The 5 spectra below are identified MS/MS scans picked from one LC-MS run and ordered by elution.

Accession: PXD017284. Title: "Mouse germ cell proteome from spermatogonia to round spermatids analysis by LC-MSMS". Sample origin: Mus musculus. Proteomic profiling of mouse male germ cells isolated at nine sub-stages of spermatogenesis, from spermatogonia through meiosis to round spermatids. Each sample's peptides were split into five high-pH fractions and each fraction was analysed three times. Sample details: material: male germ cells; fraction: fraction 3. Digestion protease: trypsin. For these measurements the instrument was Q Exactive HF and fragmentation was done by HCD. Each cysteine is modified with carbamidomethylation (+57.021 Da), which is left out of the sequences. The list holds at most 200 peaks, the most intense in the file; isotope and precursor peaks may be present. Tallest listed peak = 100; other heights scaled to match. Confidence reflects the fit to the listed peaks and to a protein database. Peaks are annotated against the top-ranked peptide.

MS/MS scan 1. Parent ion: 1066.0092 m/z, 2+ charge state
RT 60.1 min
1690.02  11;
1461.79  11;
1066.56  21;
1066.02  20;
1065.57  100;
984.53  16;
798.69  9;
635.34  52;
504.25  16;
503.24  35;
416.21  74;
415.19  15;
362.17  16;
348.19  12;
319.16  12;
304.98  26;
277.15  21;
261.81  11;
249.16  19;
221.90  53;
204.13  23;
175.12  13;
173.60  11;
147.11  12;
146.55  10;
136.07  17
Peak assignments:
147.11  y1+
204.13  y2+
319.16  y3+
416.21  y4+
503.24  y5+
984.53  y10+
277.15  b2+
348.19  b3+
249.16  a2+
136.07  imm. Y
504.25  y5+ isotope
Best match: YIAEPSMHSMPAVTLSPN(+0.98)GK
Probability correct: 0.85
Other contenders: none found

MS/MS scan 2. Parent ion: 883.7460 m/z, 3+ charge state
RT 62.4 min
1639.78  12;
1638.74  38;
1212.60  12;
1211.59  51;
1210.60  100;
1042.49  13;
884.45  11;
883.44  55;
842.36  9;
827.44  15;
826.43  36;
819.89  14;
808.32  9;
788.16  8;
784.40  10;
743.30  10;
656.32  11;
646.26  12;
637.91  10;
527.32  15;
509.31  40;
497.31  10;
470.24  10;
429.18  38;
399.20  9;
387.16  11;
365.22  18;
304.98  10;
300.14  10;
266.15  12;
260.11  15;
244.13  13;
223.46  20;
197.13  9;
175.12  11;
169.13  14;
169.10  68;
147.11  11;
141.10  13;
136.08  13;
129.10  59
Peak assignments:
175.12  y1+
399.20  y3+
470.24  y4+
656.32  y5+
826.43  y7+
1042.49  y9+
1210.60  y11+
1638.74  y15+
819.89  y15++
260.11  b2+
646.26  b6+
743.30  b7+
266.15  internal-PAP
300.14  internal-PAM
365.22  internal-PAPV
387.16  internal-SGNQ
429.18  internal-PAME
827.44  y7+ isotope
1211.59  y11+ isotope
1212.60  y11+ 2nd isotope
Best match: VCSGNQPAPVPAMEPATDGLWAHSR via the M+1 peak
Probability correct: 0.90
Other contenders: none found

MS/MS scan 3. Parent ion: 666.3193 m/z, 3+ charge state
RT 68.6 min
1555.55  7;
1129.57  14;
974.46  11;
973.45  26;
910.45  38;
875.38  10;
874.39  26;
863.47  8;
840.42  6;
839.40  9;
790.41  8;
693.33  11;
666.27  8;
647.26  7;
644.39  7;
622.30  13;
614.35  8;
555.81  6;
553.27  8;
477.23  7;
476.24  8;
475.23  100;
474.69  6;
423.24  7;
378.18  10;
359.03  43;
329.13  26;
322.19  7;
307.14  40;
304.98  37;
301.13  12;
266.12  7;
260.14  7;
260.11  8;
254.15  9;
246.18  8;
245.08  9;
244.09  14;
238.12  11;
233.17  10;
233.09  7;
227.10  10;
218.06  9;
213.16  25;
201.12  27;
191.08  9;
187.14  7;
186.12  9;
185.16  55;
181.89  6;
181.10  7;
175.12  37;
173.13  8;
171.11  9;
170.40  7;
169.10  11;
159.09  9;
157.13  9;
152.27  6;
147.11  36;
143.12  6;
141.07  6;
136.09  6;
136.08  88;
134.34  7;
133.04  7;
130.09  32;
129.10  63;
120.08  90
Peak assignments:
147.11  y1+
307.14  y2+
378.18  y3+
475.23  y4+
238.12  y4++
622.30  y5+
693.33  y6+
213.16  b2+
614.35  b7+
129.10  y1-H2O+
130.09  y1-NH3+
185.16  a2+
329.13  internal-PAC
120.08  imm. F
133.04  imm. C(cam)
476.24  y4+ isotope
Best match: VLGSGSLVSMQDEAFPACK via the M+1 peak
Probability correct: 0.90
Other contenders: none found

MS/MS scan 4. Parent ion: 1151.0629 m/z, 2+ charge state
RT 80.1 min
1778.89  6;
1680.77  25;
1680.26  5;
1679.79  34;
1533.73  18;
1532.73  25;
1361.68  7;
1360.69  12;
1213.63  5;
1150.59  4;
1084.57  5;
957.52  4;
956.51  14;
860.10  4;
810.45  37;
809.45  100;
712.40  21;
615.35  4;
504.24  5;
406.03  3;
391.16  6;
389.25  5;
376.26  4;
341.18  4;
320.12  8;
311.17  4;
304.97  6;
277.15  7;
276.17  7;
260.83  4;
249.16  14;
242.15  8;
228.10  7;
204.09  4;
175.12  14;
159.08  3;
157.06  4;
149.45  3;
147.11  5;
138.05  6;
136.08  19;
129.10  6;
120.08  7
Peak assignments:
175.12  y1+
276.17  y2+
389.25  y3+
615.35  y5+
712.40  y6+
809.45  y7+
956.51  y8+
1084.57  y9+
1213.63  y10+
1360.69  y11+
1532.73  y13+
1679.79  y14+
1778.89  y15+
277.15  b2+
504.24  b5-H2O+
249.16  a2+
159.08  internal-SA
320.12  internal-FGD
120.08  imm. F
136.08  imm. Y
810.45  y7+ isotope
957.52  y8+ isotope
1533.73  y13+ isotope
Best match: LYSSAVFGDFEQFPPPEITR via the M+1 peak
Probability correct: 0.99
Other contenders: none found

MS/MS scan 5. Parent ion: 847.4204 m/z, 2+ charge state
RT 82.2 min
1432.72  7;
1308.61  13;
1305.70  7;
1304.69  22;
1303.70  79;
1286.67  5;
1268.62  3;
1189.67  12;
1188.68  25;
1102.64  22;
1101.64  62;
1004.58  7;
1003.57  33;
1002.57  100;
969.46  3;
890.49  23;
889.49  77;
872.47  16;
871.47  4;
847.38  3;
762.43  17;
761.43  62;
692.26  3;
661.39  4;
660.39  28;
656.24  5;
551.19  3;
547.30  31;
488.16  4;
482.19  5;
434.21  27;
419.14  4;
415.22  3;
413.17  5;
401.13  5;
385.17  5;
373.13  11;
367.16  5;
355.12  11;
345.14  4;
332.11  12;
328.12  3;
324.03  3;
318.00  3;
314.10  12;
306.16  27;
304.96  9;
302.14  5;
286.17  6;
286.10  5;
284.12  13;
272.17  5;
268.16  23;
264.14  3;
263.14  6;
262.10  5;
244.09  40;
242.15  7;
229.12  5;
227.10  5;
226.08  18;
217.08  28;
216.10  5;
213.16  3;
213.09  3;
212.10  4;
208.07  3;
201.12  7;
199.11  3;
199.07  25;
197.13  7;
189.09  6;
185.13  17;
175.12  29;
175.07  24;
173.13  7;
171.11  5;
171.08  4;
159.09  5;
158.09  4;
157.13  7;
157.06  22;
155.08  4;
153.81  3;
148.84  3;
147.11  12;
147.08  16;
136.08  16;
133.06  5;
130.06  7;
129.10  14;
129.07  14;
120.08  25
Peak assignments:
175.12  y1+
306.16  y2+
434.21  y3+
547.30  y4+
660.39  y5+
761.43  y6+
889.49  y7+
1002.57  y8+
1101.64  y9+
1188.68  y10+
1303.70  y11+
175.07  b2+
262.10  b3+
158.09  y1-NH3+
871.47  y7-H2O+
872.47  y7-NH3+
1286.67  y11-NH3+
157.06  b2-H2O+
244.09  b3-H2O+
373.13  b4-H2O+
488.16  b5-H2O+
147.08  a2+
189.09  internal-SE-CO
199.07  internal-SE-H2O
213.16  internal-VL
217.08  internal-SE
242.15  internal-LQ
284.12  internal-N(+0.98)SV-H2O
302.14  internal-N(+0.98)SV
314.10  internal-SEN(+0.98)-H2O
332.11  internal-SEN(+0.98)
415.22  internal-N(+0.98)SVL
419.14  internal-SSEN(+0.98)
661.39  y5+ isotope
762.43  y6+ isotope
890.49  y7+ isotope
1003.57  y8+ isotope
1102.64  y9+ isotope
Best match: SSSEN(+0.98)SVLQTLLQMR
Probability correct: 0.99
Other contenders: none found